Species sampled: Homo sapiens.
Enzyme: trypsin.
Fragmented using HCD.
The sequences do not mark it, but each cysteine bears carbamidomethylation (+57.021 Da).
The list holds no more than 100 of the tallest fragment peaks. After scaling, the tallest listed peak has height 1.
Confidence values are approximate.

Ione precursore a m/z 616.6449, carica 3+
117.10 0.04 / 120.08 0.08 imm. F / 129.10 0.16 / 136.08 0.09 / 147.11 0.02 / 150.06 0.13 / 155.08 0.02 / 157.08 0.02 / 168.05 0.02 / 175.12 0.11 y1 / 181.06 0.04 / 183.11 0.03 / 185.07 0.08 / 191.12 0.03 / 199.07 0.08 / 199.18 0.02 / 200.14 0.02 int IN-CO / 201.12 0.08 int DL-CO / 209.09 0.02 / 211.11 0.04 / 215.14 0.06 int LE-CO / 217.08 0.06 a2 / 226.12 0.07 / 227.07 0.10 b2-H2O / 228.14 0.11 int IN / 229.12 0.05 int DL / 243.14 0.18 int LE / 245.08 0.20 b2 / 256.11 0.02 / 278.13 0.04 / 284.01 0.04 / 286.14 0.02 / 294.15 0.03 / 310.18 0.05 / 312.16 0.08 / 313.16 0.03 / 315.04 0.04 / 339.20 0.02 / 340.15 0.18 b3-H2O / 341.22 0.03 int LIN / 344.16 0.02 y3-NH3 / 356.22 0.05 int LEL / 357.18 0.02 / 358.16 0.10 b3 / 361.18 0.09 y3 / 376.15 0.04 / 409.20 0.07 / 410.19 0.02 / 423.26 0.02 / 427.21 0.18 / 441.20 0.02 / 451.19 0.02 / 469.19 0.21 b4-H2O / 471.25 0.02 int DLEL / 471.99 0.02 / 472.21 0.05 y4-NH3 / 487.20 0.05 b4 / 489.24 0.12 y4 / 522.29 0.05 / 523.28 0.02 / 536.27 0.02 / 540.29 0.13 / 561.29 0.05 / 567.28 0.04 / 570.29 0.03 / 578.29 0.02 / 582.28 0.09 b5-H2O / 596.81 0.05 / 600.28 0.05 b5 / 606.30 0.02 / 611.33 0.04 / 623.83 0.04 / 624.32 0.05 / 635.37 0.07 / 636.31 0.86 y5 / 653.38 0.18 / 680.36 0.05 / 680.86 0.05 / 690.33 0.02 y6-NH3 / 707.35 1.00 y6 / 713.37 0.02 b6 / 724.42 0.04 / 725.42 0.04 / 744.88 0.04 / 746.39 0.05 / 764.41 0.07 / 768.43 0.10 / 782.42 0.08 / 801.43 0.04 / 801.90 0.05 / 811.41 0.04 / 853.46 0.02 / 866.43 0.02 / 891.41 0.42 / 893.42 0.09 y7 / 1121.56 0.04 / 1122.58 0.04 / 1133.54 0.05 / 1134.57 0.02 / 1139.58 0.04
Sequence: EDLELINKWAFQGER
Match probability: 99%
Lower-ranked matches: none
PTMs: none
Calculated mass: 1846.9214 Da
Precursor mass error: -4.6 ppm
Share of listed intensity explained: 52%
Cleavages seen: 11 of 14
Protein: Mevalonate kinase (MVK, Q03426)
Protein positions: 180-194
Precursor neutral mass: 1846.913 Da
Order not shown by the fragments: E1-D2, N7-K8, G13-E14